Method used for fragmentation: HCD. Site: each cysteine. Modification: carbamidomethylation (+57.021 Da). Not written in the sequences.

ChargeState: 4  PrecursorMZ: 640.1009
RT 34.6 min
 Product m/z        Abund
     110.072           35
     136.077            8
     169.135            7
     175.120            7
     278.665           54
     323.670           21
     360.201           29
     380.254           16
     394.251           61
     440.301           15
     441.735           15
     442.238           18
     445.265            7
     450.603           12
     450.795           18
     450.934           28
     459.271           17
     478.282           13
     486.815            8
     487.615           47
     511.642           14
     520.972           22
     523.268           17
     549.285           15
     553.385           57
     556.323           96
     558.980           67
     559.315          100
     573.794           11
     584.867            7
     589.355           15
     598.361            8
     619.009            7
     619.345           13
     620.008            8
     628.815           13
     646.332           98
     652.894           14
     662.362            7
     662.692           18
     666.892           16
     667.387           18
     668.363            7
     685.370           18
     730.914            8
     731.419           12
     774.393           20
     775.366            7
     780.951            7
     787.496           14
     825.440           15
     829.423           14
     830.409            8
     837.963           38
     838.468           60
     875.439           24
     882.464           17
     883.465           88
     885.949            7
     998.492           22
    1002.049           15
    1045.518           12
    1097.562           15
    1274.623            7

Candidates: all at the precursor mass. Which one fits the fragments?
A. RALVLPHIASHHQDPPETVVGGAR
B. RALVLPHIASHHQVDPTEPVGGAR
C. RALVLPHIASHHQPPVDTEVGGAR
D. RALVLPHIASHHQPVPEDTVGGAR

Answer B: RALVLPHIASHHQVDPTEPVGGAR. Compare the matched b and y ions: 15 for A, 23 for B, 15 for C and 15 for D.

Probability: 0.99
Fragment ions: 110.072 Imm-H | 175.120 y1 | 278.665 y6++ | 360.201 y4 | 394.251 b7++ | 440.301 b4 | 442.238 y9++ | 450.795 b8++ | 459.271 y5 | 487.615 b13+++ | 549.285 y11++ | 553.385 b5 | 556.323 y6 | 558.980 b15+++ | 559.315 b15+++ M+1 | 589.355 b11-H2O++ | 598.361 b11++ | 666.892 b12++ | 685.370 y7 | 730.914 b13++ | 731.419 b13++ M+1 | 787.496 b7 | 837.963 b15++ | 838.468 b15++ M+1 | 883.465 y9 | 885.949 y17++ | 998.492 y10 | 1097.562 y11